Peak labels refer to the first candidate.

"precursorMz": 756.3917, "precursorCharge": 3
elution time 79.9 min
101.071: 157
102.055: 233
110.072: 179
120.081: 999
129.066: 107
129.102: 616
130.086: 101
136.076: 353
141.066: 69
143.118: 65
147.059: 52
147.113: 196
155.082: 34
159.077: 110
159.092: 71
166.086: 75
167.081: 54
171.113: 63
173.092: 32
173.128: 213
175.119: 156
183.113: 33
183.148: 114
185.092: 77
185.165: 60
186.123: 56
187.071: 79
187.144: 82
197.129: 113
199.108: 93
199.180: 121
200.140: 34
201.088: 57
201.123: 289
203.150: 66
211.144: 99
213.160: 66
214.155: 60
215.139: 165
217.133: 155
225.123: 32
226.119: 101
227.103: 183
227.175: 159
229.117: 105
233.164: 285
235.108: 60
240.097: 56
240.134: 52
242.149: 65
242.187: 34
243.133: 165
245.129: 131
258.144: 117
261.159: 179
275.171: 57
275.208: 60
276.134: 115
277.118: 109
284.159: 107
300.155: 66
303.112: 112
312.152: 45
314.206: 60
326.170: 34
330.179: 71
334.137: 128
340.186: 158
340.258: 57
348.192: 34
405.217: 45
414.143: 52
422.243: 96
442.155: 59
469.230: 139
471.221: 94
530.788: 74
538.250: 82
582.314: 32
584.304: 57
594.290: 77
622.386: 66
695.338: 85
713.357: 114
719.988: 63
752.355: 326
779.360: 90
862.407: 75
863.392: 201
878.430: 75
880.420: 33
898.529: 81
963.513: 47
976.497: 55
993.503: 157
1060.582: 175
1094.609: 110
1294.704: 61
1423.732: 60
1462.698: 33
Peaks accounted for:
y1+ +K 147.11
y2+ +Q 275.17
y3+ +F 422.24
y5+ +GD 594.29
y6+ +T 695.34
y7+ +G 752.36
y8+ +Q 880.42
y9+ +I 993.50
b2+ +FL 261.16
y1-H2O+ 129.10
y1-NH3+ 130.09
y2-NH3+ 258.14
y3-NH3+ 405.22
y8-H2O+ 862.41
y8-NH3+ 863.39
a2+ 233.16
int(PEL) 340.19
int(PELE) 469.23
int(PFPE) 471.22
int(PELEI) 582.31
int(PFPELE) 713.36
immonium Q 101.07
immonium E 102.06
immonium F 120.08
Interpretation: FLTSLPFPELEIQGTGDFQK [0.90]
Modified residues: none
Backbone bonds with an ion: 9 of 19
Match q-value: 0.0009

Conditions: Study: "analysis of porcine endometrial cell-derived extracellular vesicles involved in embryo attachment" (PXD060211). Sample species: Sus scrofa domesticus. Sample conditions: strain: primary endometrial cells; material: extracellular vesicles from cell culture medium; medium: DMEM without fetal bovine serum. Digestion enzyme: trypsin. MS/MS acquired on Q Exactive.